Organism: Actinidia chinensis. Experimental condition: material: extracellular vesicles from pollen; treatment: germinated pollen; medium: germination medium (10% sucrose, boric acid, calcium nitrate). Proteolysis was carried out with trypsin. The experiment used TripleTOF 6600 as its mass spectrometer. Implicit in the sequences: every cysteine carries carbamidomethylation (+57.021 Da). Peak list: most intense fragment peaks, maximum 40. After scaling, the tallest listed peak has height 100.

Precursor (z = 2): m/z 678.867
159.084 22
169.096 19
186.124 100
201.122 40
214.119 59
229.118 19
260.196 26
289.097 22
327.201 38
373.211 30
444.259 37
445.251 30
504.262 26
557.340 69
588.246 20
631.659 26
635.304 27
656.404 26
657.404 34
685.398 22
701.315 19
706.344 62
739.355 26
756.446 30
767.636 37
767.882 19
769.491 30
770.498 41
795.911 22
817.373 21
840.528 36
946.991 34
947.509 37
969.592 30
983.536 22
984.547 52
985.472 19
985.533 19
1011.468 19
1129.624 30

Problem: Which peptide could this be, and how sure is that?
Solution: VECQALVLAPTR [0.99]

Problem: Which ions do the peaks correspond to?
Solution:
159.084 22 none
169.096 19 none
186.124 100 none
201.122 40 a2
214.119 59 none
229.118 19 b2
260.196 26 none
289.097 22 none
327.201 38 none
373.211 30 none
444.259 37 y4
445.251 30 none
504.262 26 none
557.340 69 y5
588.246 20 b5
631.659 26 none
635.304 27 none
656.404 26 y6
657.404 34 none
685.398 22 none
701.315 19 b6
706.344 62 none
739.355 26 none
756.446 30 none
767.636 37 none
767.882 19 none
769.491 30 y7
770.498 41 none
795.911 22 none
817.373 21 none
840.528 36 y8
946.991 34 none
947.509 37 none
969.592 30 none
983.536 22 none
984.547 52 none
985.472 19 none
985.533 19 none
1011.468 19 none
1129.624 30 none